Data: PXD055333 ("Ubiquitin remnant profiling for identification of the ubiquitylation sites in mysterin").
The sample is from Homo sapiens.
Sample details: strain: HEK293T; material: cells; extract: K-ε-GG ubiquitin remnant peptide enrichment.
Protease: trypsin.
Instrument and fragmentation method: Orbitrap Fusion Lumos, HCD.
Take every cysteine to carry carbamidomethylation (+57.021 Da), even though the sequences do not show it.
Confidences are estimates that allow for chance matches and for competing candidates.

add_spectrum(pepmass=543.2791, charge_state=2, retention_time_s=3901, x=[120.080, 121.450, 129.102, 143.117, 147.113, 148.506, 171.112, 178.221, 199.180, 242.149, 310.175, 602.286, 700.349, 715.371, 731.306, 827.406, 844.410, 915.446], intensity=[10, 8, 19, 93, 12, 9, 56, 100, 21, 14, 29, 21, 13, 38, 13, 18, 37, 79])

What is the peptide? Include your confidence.
* GLAELYEYK (0.99)

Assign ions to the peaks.
147.113 = y1, 310.175 = y2, 602.286 = y4, 715.371 = y5, 844.410 = y6, 915.446 = y7, 171.112 = b2, 242.149 = b3, 129.102 = y1-H2O, 143.117 = a2

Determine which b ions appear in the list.
b2 and b3.